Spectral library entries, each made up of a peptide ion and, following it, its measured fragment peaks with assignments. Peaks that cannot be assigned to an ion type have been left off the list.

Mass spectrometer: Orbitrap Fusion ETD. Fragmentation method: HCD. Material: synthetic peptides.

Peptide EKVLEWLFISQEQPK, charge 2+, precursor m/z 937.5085
peak_mz: 129.102, int: 0.57, assignment: y1-18
peak_mz: 240.134, int: 0.88, assignment: b2-18
peak_mz: 244.166, int: 0.56, assignment: y2
peak_mz: 258.144, int: 0.39, assignment: b2
peak_mz: 339.202, int: 0.33, assignment: b3-18
peak_mz: 342.203, int: 0.24, assignment: int(VLE)
peak_mz: 354.216, int: 0.19, assignment: y3-18
peak_mz: 355.199, int: 0.24, assignment: y3-17
peak_mz: 357.213, int: 0.82, assignment: b3
peak_mz: 429.215, int: 0.16, assignment: int(LEW)
peak_mz: 452.287, int: 0.17, assignment: b4-18
peak_mz: 470.297, int: 0.34, assignment: b4
peak_mz: 501.266, int: 0.19, assignment: y4
peak_mz: 599.344, int: 0.21, assignment: b5
peak_mz: 716.351, int: 0.80, assignment: y6
peak_mz: 785.415, int: 0.19, assignment: b6
peak_mz: 829.437, int: 0.38, assignment: y7
peak_mz: 898.506, int: 0.27, assignment: b7
peak_mz: 928.998, int: 0.29, assignment: prec-17^2
peak_mz: 976.507, int: 1.00, assignment: y8
peak_mz: 1089.589, int: 0.65, assignment: y9
peak_mz: 1090.606, int: 0.40, assignment: y9 iso1
peak_mz: 1275.670, int: 0.59, assignment: y10
peak_mz: 1276.679, int: 0.66, assignment: y10 iso1
peak_mz: 1404.712, int: 0.37, assignment: y11
peak_mz: 1405.698, int: 0.32, assignment: y11 iso1
Certainty: confident

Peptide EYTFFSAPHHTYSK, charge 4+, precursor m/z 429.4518
peak_mz: 110.071, int: 0.31, assignment: imm(H)
peak_mz: 120.081, int: 1.00, assignment: imm(F)
peak_mz: 129.102, int: 0.32, assignment: y1-18
peak_mz: 130.086, int: 0.10, assignment: y1-17
peak_mz: 136.076, int: 0.23, assignment: imm(Y)
peak_mz: 147.113, int: 0.24, assignment: y1
peak_mz: 234.145, int: 0.11, assignment: y2
peak_mz: 376.148, int: 0.14, assignment: b3-18
peak_mz: 386.689, int: 0.23, assignment: y6^2
peak_mz: 426.213, int: 0.09, assignment: y7-18^2
peak_mz: 435.215, int: 0.46, assignment: y7^2
peak_mz: 514.250, int: 0.24, assignment: y9^2
peak_mz: 587.787, int: 0.17, assignment: y10^2
peak_mz: 635.314, int: 0.18, assignment: y5
peak_mz: 869.428, int: 0.10, assignment: y7
Certainty: confident

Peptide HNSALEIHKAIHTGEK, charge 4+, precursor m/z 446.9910
peak_mz: 102.055, int: 0.13, assignment: imm(E)
peak_mz: 110.071, int: 1.00, assignment: imm(H)
peak_mz: 129.102, int: 0.51, assignment: y1-18
peak_mz: 130.086, int: 0.18, assignment: y1-17
peak_mz: 147.113, int: 0.32, assignment: y1
peak_mz: 159.077, int: 0.08, assignment: int(SA)
peak_mz: 251.149, int: 0.28, assignment: int(IH)
peak_mz: 252.108, int: 0.06, assignment: b2
peak_mz: 333.177, int: 0.11, assignment: y3
peak_mz: 340.859, int: 0.11, assignment: y9^3
peak_mz: 410.179, int: 0.16, assignment: b4
peak_mz: 434.224, int: 0.24, assignment: y4
peak_mz: 442.253, int: 0.14, assignment: y8^2
peak_mz: 442.486, int: 0.22, assignment: prec-18^4
peak_mz: 442.740, int: 0.18, assignment: prec-17^4
peak_mz: 510.784, int: 0.21, assignment: y9^2
peak_mz: 523.264, int: 0.14, assignment: b5
peak_mz: 567.326, int: 0.06, assignment: y10^2
peak_mz: 571.280, int: 0.13, assignment: y5
peak_mz: 652.300, int: 0.21, assignment: b6
peak_mz: 755.403, int: 0.11, assignment: y7
Certainty: confident